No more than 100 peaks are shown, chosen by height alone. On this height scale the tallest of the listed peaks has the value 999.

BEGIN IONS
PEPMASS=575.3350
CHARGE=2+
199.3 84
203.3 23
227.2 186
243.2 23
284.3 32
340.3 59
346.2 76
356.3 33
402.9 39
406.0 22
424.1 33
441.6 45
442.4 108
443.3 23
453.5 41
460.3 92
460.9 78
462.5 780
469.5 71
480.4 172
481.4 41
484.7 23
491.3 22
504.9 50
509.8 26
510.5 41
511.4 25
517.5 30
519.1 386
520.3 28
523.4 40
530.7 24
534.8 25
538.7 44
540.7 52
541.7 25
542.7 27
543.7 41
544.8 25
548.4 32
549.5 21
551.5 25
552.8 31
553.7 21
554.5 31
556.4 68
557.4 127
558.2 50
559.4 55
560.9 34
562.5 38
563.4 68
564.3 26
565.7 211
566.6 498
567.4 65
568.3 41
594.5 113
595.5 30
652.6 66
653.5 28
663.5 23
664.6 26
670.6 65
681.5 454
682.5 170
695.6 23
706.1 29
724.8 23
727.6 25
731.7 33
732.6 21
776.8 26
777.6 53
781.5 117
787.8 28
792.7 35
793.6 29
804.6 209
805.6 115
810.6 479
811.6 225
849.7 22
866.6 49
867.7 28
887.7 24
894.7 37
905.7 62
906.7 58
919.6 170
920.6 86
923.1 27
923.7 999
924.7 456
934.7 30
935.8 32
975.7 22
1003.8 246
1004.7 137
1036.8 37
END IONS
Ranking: {"LLLESNPVHK": "50%", "ILLESNPVHK": "50%"}
I/L variants: identical fragment masses.
Observed mass: 1148.655 Da
Explained peaks, taking the likeliest candidate:
y2 284.3
y4 480.4
y5 594.5
y6 681.5
y7 810.6
y8 923.7
y8++ 462.5
y9++ 519.1
b2 227.2
b4 469.5
b5 556.4
b6 670.6
b8 866.6
b9 1003.8
y6-H2O 663.5
y8-H2O 905.7
b6-H2O 652.6
b8-NH3 849.7
a2 199.3
p-H2O++ 566.6
y4 isotope 481.4
y5 isotope 595.5
y6 isotope 682.5
y7 isotope 811.6
b8 isotope 867.7
y8 isotope 924.7
b9 isotope 1004.7

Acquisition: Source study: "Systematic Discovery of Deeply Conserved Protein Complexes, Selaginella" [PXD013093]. The origin of the sample is Selaginella moellendorffii. Recorded for this sample: run type: fraction series; material: green tissue; extract: native protein extract, size exclusion chromatography; fraction: SEC fraction 26. The protease here was trypsin. Spectrometer: Orbitrap Fusion Lumos. MS2 resolution: low (0.5 m/z tolerance).